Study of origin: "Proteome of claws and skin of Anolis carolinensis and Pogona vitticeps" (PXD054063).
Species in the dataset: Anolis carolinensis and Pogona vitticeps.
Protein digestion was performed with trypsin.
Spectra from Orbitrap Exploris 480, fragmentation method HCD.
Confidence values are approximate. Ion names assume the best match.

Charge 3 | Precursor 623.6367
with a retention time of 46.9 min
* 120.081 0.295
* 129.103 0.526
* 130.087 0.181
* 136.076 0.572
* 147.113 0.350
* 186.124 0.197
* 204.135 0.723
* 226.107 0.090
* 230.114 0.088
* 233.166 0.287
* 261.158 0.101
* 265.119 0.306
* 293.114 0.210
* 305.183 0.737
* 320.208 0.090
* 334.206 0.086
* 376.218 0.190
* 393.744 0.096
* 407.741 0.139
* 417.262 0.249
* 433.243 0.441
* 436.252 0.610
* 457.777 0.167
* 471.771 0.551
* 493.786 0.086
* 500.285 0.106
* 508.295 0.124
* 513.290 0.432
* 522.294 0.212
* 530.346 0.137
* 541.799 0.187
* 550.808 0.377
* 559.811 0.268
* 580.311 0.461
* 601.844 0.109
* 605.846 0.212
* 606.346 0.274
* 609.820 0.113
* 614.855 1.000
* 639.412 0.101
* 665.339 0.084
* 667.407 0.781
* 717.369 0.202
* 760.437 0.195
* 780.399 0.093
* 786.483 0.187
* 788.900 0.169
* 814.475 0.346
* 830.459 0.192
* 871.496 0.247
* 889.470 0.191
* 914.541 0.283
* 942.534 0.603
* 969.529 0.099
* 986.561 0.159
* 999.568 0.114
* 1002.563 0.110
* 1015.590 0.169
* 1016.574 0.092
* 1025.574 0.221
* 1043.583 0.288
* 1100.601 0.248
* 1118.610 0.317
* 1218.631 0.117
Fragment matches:
760.44 y7+
889.47 y8+
1002.56 y9+
1218.63 y11+
609.82 y11++
788.90 y14++
293.11 b2+
665.34 y12-NH3++
265.12 a2+
136.08 Imm-Y
Hits:
* YEETQSELEGALKESR (confidence 90%)
Chemical formula: C78H125N21O32; Calculated monoisotopic mass: 1867.8800 Da; Mass error: +4.4 ppm; Explained intensity: 12%; Bonds covered: 5 of 15; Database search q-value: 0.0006; Protein: Myosin-3 (LOC110075072, A0ABM5FM89); Order taken from the database: Y1-E2, E3-Q5, S6-E7, G10-R16
Probable second peptide in the scan: FIRIHFGATGK (2+, m/z 623.86): y1+ 147.11, y2+ 204.14, b2+ 261.16, y3+ 305.18, y4+ 376.22, b3+ 417.26, y5+ 433.24, b4+ 530.35, y6+ 580.31, b5+ 667.41, y7+ 717.37, b6+ 814.48, y8+ 830.46, b7+ 871.50, b8+ 942.53, y9+ 986.56, b9+ 1043.58, b10+ 1100.60